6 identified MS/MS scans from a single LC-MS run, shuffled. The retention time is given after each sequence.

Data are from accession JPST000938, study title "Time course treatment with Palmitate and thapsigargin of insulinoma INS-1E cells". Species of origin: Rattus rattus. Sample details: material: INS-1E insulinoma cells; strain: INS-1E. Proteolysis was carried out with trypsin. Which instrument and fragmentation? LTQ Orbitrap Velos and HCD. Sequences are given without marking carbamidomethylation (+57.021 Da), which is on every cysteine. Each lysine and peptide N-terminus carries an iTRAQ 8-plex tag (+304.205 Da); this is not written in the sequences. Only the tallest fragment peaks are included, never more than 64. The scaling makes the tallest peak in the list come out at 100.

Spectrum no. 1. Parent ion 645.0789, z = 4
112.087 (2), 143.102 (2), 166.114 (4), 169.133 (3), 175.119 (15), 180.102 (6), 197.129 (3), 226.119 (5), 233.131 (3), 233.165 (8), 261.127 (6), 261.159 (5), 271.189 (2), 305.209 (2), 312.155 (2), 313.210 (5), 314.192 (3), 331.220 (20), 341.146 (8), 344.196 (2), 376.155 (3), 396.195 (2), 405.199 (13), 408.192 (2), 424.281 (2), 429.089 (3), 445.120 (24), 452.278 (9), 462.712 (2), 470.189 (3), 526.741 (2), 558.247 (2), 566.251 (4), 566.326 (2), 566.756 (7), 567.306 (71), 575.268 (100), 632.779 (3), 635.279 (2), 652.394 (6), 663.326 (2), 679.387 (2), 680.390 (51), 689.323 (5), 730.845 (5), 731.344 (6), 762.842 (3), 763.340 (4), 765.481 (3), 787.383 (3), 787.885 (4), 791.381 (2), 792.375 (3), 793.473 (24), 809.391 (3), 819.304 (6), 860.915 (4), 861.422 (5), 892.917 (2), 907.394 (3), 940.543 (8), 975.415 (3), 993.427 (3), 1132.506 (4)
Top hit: FDLIFLM[+15.9949]LDPQDEAYDRR, 99%
Identified fragments: 575.268: y9++ | 567.306: b2 | 680.390: b3 | 793.473: b4 | 331.220: y2 | 175.119: y1 | 405.199: y6++ | 452.278: b1 | 233.165: internal IF-CO | 940.543: b5 | 341.146: internal DPQ | 566.756: y9-NH3++ | 731.344: y12-CH4SO++ isotope | 652.394: a3 | 261.127: internal LM[+15.9949] | 226.119: internal PQ | 730.845: y12-CH4SO++ | 689.323: y11++ | 313.210: y2-H2O | 261.159: internal IF | 861.422: y14-CH4SO++ isotope | 1132.506: y9-NH3 | 166.114: y2++ | 763.340: y12++ isotope | 860.915: y14-CH4SO++ | 907.394: y7-NH3 | 470.189: internal PQDE | 632.779: y10++ | 809.391: y6 | 233.131: internal LM[+15.9949]-CO | 376.155: internal M[+15.9949]LD | 765.481: a4 | 314.192: y2-NH3 | 762.842: y12++ | 305.209: whole tag | 791.381: y6-H2O | 892.917: y14++ | 396.195: y6-H2O++ | 663.326: y5-NH3 | 408.192: internal FLM[+15.9949] | 526.741: y8++ | 462.712: y7++ | 112.087: imm(R-NH3)
RT: 65.3 min

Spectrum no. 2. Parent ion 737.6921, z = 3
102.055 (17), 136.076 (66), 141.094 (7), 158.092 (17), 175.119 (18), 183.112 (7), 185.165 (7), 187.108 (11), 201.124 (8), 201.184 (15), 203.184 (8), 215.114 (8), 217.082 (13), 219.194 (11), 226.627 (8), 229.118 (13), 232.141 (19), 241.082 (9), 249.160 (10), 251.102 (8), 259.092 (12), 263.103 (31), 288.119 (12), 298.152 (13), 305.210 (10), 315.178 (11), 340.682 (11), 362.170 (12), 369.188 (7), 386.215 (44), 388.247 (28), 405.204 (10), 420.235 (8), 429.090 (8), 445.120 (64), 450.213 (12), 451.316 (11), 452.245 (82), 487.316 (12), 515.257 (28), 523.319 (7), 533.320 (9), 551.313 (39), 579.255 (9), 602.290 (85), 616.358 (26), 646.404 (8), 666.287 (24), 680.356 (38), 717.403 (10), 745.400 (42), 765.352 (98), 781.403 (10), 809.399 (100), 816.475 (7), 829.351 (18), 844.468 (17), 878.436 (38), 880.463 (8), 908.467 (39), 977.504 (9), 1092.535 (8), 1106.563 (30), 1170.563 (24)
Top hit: M[+15.9949]VEEVFDVLYSEAM[+15.9949]GR, 99%
Identified fragments: 809.399: b4 | 765.352: y7-CH4SO | 602.290: y6-CH4SO | 452.245: b1 | 136.076: imm(Y) | 386.215: y4-CH4SO | 745.400: b4-CH4SO | 908.467: b5 | 551.313: b2 | 878.436: y8-CH4SO | 680.356: b3 | 1106.563: b7-CH4SO | 515.257: y5-CH4SO | 616.358: b3-CH4SO | 666.287: y6 | 1170.563: b7 | 232.141: y2 | 175.119: y1 | 829.351: y7 | 102.055: imm(E) | 844.468: b5-CH4SO | 158.092: y1-NH3 | 450.213: y4 | 362.170: internal VFD | 288.119: internal SEA | 487.316: b2-CH4SO | 315.178: y3-CH4SO | 781.403: a4 | 305.210: whole tag | 579.255: y5 | 977.504: y9-CH4SO | 880.463: a5 | 1092.535: y10-CH4SO | 215.114: y2-NH3 | 523.319: a2
RT: 66.4 min

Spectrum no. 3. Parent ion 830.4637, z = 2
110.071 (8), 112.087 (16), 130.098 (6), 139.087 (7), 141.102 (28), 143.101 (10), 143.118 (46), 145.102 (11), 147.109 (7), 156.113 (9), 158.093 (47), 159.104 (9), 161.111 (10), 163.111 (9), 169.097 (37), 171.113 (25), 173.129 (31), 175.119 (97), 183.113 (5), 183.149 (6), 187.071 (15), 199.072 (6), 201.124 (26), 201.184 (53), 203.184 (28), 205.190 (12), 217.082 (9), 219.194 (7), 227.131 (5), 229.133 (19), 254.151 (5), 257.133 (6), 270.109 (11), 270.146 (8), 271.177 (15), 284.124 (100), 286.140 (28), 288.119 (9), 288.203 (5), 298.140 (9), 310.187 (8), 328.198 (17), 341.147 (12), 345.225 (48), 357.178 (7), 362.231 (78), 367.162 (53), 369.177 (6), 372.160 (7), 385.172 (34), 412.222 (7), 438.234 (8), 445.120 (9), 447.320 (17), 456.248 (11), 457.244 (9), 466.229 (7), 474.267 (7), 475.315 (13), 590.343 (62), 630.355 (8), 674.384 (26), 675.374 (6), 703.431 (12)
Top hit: GIDLPADTVEGLR, 99%
Identified fragments: 284.124: internal PAD | 175.119: y1 | 362.231: b1 | 590.343: b3 | 345.225: y3 | 158.093: y1-NH3 | 385.172: internal PADT | 286.140: internal VEG | 674.384: y6 | 447.320: a2 | 328.198: y3-NH3 | 112.087: imm(R-NH3) | 271.177: y2-NH3 | 475.315: b2 | 703.431: b4 | 270.109: internal ADT-H2O | 457.244: y4-NH3 | 288.119: internal ADT | 474.267: y4 | 288.203: y2
RT: 50.8 min

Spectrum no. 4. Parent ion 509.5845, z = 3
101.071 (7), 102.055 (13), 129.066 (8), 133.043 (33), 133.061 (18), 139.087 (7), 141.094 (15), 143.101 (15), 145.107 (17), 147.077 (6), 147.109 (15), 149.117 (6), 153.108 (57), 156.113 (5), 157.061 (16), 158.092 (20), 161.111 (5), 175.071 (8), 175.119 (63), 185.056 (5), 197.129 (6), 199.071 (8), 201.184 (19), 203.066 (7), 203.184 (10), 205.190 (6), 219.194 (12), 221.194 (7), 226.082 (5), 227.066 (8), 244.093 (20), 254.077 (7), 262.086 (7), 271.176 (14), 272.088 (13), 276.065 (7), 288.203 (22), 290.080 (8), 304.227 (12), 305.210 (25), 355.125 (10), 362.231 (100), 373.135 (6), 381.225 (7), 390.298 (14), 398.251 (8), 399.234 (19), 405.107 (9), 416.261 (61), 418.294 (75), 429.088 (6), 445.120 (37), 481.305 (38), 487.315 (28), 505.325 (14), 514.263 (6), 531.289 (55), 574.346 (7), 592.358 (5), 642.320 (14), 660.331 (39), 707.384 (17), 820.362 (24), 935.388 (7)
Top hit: LSSDCEDQIR, 99%
Identified fragments: 418.294: b1 | 175.119: y1 | 416.261: y3 | 531.289: y4 | 660.331: y5 | 133.043: imm(C(cam)) | 487.315: b2-H2O | 305.210: whole tag | 820.362: y6 | 288.203: y2 | 158.092: y1-NH3 | 244.093: internal DQ | 399.234: y3-NH3 | 707.384: b4 | 157.061: internal SS-H2O | 642.320: y5-H2O | 271.176: y2-NH3 | 390.298: a1 | 505.325: b2 | 102.055: imm(E) | 355.125: internal EDQ-H2O | 405.107: internal DCE | 290.080: internal CE | 175.071: internal SS | 398.251: y3-H2O | 101.071: imm(Q) | 574.346: b3-H2O | 276.065: internal DC | 203.066: internal SD | 935.388: y7 | 262.086: internal CE-CO | 373.135: internal EDQ | 147.077: internal SS-CO | 514.263: y4-NH3 | 592.358: b3 | 185.056: internal SD-H2O
RT: 30.3 min

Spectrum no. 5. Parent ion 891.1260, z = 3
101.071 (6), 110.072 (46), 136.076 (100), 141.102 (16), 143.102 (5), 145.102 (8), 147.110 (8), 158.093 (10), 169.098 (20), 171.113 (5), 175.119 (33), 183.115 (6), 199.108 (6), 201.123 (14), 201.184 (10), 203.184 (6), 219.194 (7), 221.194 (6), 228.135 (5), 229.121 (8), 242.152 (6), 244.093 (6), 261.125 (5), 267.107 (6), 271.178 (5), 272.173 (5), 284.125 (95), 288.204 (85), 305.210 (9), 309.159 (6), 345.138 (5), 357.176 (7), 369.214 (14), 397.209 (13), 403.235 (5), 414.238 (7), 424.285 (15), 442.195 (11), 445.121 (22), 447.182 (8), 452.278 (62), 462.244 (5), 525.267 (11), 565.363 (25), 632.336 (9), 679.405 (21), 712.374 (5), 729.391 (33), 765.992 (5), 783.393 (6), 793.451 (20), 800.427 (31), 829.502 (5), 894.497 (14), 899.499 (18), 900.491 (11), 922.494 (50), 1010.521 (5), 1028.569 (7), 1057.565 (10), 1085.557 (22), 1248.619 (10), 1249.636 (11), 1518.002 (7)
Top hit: FINNEYYPADLQVAPTQDLR, 99%
Identified fragments: 136.076: imm(Y) | 284.125: internal PAD | 288.204: y2 | 452.278: b1 | 922.494: b5 | 175.119: y1 | 729.391: y6 | 800.427: y7 | 565.363: b2 | 1085.557: b6 | 679.405: b3 | 169.098: internal PA | 793.451: b4 | 899.499: y8 | 141.102: internal PA-CO | 424.285: a1 | 894.497: a5 | 369.214: internal VAPT | 201.123: internal DL-CO | 397.209: internal PADL | 525.267: internal PADLQ | 442.195: internal PTQD | 1249.636: b7 isotope | 900.491: y8 isotope | 158.093: y1-NH3 | 1057.565: a6 | 1248.619: b7 | 305.210: whole tag | 632.336: y5 | 447.182: internal YPAD | 229.121: internal DL | 357.176: internal DLQ | 242.152: internal LQ | 101.071: imm(Q) | 783.393: y7-NH3 | 199.108: internal PT | 244.093: internal NE | 403.235: y3 | 345.138: internal TQD | 261.125: internal YP | 171.113: internal VA | 228.135: internal IN | 712.374: y13++ | 1010.521: y9-NH3 | 271.178: y2-NH3
RT: 55.9 min

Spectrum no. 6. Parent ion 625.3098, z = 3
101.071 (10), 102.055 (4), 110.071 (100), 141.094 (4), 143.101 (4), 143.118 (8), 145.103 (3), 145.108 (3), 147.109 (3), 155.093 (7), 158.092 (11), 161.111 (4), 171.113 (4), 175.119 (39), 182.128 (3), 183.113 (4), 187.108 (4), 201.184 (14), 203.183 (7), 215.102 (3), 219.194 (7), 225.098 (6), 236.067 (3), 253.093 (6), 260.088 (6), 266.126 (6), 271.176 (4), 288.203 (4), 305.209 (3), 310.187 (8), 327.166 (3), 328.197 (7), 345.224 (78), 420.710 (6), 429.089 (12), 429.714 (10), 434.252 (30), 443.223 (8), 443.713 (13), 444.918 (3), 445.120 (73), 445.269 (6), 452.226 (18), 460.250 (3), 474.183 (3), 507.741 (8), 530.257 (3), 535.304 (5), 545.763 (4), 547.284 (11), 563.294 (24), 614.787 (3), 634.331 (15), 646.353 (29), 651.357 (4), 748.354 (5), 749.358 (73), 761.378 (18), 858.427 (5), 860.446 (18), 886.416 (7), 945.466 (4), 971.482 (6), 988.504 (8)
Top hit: EEADHQVDVSDGIR, 99%
Identified fragments: 110.071: imm(H) | 345.224: y3 | 749.358: b4 | 175.119: y1 | 434.252: b1 | 646.353: y6 | 563.294: b2 | 860.446: y8 | 761.378: y7 | 634.331: b3 | 443.713: b5++ | 158.092: y1-NH3 | 547.284: y5 | 101.071: imm(Q) | 443.223: y4-NH3 | 143.118: internal GI-CO | 507.741: b6++ | 988.504: y9 | 886.416: b5 | 328.197: y3-NH3 | 225.098: internal DH-CO | 260.088: internal SDG | 266.126: internal HQ | 253.093: internal DH | 971.482: y9-NH3 | 535.304: a2 | 858.427: a5 | 288.203: y2 | 187.108: internal VS | 271.176: y2-NH3 | 102.055: imm(E) | 171.113: internal GI | 614.787: b8++ | 215.102: internal VD | 530.257: y5-NH3 | 460.250: y4 | 305.209: whole tag
RT: 29.9 min